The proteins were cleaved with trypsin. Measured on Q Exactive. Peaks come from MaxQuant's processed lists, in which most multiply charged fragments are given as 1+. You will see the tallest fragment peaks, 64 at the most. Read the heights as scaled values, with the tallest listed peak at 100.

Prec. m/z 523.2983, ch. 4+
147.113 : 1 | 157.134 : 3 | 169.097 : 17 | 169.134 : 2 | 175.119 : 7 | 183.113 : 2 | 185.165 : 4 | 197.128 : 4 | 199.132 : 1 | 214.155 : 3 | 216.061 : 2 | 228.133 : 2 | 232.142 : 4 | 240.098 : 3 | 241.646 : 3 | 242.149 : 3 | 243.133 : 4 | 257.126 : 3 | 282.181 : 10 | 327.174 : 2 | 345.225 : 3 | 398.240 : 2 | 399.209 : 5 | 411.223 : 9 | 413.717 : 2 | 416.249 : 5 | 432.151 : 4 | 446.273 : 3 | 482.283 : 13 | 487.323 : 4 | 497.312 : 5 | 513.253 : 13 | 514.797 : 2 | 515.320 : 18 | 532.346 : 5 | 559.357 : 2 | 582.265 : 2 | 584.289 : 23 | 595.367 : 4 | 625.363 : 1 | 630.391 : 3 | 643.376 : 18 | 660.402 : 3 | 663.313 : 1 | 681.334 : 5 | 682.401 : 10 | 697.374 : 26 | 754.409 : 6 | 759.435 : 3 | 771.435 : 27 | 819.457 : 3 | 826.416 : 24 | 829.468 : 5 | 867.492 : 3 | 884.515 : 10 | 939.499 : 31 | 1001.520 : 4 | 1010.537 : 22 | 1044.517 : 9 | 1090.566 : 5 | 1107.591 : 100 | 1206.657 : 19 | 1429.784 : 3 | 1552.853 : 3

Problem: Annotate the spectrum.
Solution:
y1 +R 175.119
y3 +SH 399.209
y4 +N 513.253
y4++ 257.126
y5 +A 584.289
y6 +L 697.374
y7 +E 826.416
y8 +L 939.499
y9 +A 1010.537
y10 +P 1107.591
y11 +V 1206.657
b4 416.249
b5 +V 515.320
b6 +Q 643.376
b7 +Q 771.435
b8 +I 884.515
y10-NH3 1090.566
y13-H2O 1429.784
b4-H2O 398.240
b5-H2O 497.312
b6-H2O 625.363
b7-NH3 754.409
b8-NH3 867.492
a5 487.323
int. PA 169.097
int. VP-CO 169.134
int. VP 197.128
int. QI-CO 214.155
int. VQ 228.133
int. QI 242.149
int. LE 243.133
int. PAL 282.181
int. PALE 411.223

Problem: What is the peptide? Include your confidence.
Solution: KISSVQQIVPALELANSHR
Assignment confidence: 99%
Not ruled out: n/a

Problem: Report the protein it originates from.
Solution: Heat shock protein 60 (NEMVEDRAFT_v1g178049, A7RHS7), residues 260 to 278.

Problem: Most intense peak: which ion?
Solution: The ion at m/z 1107.591 is y10, corresponding to the last 10 residues (PALELANSHR), charge 1+.